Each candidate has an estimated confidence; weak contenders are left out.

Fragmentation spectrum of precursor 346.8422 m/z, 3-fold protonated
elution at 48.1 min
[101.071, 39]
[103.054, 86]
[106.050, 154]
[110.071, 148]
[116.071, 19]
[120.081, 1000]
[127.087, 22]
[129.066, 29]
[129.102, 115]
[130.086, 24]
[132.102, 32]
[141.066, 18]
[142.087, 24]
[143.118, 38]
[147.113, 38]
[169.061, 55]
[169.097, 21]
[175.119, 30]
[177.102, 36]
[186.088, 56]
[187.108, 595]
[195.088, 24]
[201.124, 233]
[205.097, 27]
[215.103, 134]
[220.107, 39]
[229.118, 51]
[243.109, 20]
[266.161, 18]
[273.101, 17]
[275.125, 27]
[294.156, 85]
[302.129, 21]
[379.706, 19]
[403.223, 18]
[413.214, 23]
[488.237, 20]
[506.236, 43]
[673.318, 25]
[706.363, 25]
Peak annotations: immonium Q 101.07; y1 106.05; immonium H 110.07; immonium F 120.08; a2 177.10; GQ internal 186.09; HG internal 195.09; y2-H2O 201.12; b2 205.10; GQG internal 243.11; HH internal 275.13; GVH internal 294.16; y4 413.21; y7 706.36
Rank 1: FGQGVHHGLS
Conf.: low

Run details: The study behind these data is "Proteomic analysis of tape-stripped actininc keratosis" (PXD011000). The sample comes from Homo sapiens. Tape-stripped stratum corneum; RapiGest extraction with sonication and heating, TCEP reduction, iodoacetamide alkylation, trypsin digestion, Oasis HLB desalting; label-free LC-MS/MS on Q Exactive. Recorded for this sample: material: skin stratum corneum (tape strip); clinical group: normal skin. The protease here was trypsin. Mass spectrometer: Q Exactive. Fragmentation method: HCD.